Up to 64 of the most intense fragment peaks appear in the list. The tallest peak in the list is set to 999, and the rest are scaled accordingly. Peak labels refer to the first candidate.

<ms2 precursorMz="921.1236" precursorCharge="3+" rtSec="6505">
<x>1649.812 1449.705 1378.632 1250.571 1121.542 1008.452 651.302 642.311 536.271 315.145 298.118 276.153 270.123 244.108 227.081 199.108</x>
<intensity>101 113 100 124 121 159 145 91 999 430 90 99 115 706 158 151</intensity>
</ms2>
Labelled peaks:
y2	276.153
y4	536.271
y5	651.302
y8	1008.452
y9	1121.542
y10	1250.571
y12	1449.705
y14	1649.812
b2	244.108
b3	315.145
int PT	199.108
int PTITND	642.311
Candidate sequences:
* WGAPTITNDGVSIAKEIELDDPYEK - highly likely
Molecular formula: C123H189N29O43
Calculated mass: 2760.3494 Da
Error: -0.2 ppm
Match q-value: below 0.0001

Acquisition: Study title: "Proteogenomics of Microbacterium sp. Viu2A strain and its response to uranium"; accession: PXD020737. The sample is from Microbacterium sp. Proteins were subjected to digestion with trypsin. What were the spectra measured on? Q Exactive HF.